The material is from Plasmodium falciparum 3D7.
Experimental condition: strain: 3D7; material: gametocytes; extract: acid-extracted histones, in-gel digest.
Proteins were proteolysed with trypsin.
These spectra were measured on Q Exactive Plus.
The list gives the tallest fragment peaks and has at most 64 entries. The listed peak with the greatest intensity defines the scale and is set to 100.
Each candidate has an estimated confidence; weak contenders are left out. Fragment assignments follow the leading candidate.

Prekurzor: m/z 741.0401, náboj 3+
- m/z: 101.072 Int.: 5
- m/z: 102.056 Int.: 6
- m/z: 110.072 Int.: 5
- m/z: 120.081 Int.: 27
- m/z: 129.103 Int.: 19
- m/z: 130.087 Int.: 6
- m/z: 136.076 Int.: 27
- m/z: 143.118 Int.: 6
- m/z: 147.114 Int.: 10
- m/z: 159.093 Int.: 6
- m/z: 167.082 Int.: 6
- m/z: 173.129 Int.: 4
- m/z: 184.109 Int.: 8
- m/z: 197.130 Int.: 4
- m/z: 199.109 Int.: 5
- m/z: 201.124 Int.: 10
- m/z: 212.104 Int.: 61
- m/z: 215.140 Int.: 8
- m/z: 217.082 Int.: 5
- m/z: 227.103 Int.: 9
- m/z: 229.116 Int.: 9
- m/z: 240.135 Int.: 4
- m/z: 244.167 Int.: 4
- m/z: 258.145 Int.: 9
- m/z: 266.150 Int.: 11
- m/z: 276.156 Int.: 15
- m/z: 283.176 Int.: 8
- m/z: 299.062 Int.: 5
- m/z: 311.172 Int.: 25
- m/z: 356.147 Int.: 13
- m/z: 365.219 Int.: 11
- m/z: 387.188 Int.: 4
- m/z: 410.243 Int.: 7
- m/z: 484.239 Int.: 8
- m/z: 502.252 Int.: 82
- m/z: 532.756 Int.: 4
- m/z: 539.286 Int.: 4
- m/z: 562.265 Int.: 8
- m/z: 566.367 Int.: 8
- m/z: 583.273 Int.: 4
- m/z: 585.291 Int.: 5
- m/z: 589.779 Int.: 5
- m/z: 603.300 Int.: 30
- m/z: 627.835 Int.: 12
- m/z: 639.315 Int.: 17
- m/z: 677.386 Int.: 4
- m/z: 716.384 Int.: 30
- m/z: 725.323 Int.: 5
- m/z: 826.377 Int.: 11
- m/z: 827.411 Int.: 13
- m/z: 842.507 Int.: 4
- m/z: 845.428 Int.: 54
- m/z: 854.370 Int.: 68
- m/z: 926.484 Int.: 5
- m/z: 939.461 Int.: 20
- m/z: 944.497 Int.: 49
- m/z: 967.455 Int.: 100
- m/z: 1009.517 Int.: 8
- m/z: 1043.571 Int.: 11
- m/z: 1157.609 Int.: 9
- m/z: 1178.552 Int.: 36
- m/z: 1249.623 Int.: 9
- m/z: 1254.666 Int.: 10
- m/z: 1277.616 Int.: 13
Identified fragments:
m/z 147.114: y1+ +K
m/z 276.156: y2+ +E
m/z 502.252: y4+ +PE
m/z 603.300: y5+ +T
m/z 716.384: y6+ +L
m/z 845.428: y7+ +E
m/z 944.497: y8+ +V
m/z 1043.571: y9+ +V
m/z 1157.609: y10+ +N
m/z 1254.666: y11+ +P
m/z 627.835: y11++
m/z 562.265: b4+
m/z 725.323: b5+ +Y
m/z 854.370: b6+ +E
m/z 967.455: b7+ +L
m/z 532.756: b8++ +P
m/z 1178.552: b9+ +N
m/z 589.779: b9++
m/z 1277.616: b10+ +V
m/z 639.315: b10++
m/z 129.103: y1-H2O+
m/z 130.087: y1-NH3+
m/z 258.145: y2-H2O+
m/z 387.188: y3-H2O+
m/z 484.239: y4-H2O+
m/z 585.291: y5-H2O+
m/z 827.411: y7-H2O+
m/z 926.484: y8-H2O+
m/z 826.377: a6+
m/z 939.461: a7+
m/z 1249.623: a10+
m/z 184.109: PN-CO internal
m/z 197.130: LT-H2O internal
m/z 199.109: TP internal
m/z 212.104: PN internal
m/z 215.140: LT internal
m/z 227.103: PE internal
m/z 311.172: PNV internal
m/z 356.147: PEE internal
m/z 410.243: PNVV internal
m/z 539.286: PNVVE internal
m/z 102.056: immonium E
m/z 120.081: immonium F
m/z 136.076: immonium Y
Leading candidate: FREEYELPNVVELTPEEK
Certainty: 99%
Mods: none
Calculated mass: 2220.0950 Da
Precursor error: +1.5 ppm
Matched intensity: 87%
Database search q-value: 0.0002
Source protein: Osmiophilic body protein G377 (PF3D7_1250100, Q8I4T3)
Observed mass: 2220.098 Da